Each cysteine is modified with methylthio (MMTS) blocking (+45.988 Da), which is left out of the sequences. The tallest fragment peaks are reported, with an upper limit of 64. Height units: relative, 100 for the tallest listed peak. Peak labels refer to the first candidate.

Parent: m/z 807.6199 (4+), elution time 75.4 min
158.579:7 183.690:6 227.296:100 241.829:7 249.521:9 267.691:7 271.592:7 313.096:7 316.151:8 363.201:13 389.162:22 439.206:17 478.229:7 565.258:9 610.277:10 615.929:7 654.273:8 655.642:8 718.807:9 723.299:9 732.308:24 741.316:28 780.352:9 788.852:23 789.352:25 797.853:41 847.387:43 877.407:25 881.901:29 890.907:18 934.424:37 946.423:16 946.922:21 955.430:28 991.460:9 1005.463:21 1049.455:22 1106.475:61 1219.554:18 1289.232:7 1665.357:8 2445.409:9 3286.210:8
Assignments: y3 363.20, y4 478.23, y5 565.26, y7 780.35, y8 877.41, y8++ 439.21, y9 934.42, y11 1106.48, y12 1219.55, y12++ 610.28, b10 1049.46, b12++ 654.27, b14++ 741.32, b15++ 797.85, b16++ 847.39, b17++ 890.91, b18++ 955.43, b14-H2O++ 732.31, b15-H2O++ 788.85, b15-NH3++ 789.35, b17-H2O++ 881.90, b18-H2O++ 946.42, b18-NH3++ 946.92, internal VSE 316.15
Call: KGNPDSHSPEEESSLVSEVLGDGPNTSDSTR - secure
Modified residues: none | Explained intensity: 67% | Backbone bonds with an ion: 15 of 30 | Order not shown by the fragments: K1-E10, G21-D22, N25-T26, S29-R31

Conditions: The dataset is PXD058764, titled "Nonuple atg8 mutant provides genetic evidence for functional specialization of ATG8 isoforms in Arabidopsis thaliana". The sample originates from Arabidopsis thaliana. Conditions of this sample: strain: Col-0; material: seedlings, 7-day-old; extract: streptavidin pull-down of biotinylated proteins, on-bead trypsin digest. Peptides were produced with trypsin as the protease. These are HCD spectra acquired on Orbitrap Exploris 480.